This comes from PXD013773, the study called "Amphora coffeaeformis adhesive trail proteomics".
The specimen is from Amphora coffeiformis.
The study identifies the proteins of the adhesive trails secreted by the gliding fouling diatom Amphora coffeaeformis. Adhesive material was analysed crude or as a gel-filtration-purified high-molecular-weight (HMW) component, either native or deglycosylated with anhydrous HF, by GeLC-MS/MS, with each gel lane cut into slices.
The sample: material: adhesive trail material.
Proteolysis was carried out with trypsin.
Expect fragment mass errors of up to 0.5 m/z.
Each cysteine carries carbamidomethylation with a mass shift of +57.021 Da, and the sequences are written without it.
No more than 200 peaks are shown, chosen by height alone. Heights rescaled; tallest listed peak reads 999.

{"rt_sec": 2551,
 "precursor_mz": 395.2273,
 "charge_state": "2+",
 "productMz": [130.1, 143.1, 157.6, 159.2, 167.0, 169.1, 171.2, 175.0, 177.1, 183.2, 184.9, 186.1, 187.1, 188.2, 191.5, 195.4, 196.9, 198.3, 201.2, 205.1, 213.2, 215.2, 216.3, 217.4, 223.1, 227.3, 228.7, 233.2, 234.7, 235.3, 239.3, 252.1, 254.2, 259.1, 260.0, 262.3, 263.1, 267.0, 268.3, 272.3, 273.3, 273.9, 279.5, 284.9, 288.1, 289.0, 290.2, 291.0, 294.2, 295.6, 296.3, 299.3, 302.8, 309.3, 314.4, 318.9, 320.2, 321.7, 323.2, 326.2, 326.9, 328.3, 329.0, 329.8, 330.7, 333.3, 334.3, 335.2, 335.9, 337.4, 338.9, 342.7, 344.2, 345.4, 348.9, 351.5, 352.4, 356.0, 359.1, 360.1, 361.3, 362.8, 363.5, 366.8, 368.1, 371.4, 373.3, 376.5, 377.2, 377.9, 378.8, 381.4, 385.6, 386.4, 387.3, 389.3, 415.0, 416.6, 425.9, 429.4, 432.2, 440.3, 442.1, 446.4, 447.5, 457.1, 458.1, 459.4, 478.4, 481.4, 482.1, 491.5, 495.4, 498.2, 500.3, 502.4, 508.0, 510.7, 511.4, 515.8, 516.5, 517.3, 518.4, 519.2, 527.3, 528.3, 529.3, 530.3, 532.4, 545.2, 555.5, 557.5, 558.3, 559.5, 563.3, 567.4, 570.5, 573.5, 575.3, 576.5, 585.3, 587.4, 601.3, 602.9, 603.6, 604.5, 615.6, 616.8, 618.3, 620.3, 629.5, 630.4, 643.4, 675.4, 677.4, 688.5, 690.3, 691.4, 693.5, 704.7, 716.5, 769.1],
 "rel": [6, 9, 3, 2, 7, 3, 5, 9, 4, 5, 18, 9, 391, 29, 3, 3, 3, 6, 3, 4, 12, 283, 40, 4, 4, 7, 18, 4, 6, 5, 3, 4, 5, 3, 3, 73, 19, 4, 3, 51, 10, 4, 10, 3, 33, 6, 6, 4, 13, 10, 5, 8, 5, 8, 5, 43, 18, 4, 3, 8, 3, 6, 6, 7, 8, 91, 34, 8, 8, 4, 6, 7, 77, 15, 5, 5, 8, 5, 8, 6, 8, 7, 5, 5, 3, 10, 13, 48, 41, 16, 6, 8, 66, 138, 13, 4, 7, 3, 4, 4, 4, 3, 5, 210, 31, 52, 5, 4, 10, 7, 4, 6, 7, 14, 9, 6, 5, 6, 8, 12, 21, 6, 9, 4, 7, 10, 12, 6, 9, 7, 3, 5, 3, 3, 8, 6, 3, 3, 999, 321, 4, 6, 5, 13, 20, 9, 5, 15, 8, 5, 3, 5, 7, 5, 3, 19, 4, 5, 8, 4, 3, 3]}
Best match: TLELASR
Estimated confidence: 99%
Other contenders: nothing close
Mods: none; Theoretical neutral mass: 788.4392 Da; Observed mass: 788.440 Da
Matched peaks: 575.3 is y5; 187.1 is a2; 576.5 is y5 iso1; 215.2 is b2; 446.4 is y4; 386.4 is precursor-H2O++; 333.3 is y3; 344.2 is b3; 262.3 is y2; 457.1 is b4; 288.1 is y5++; 447.5 is y4 iso1; 458.1 is b4 iso1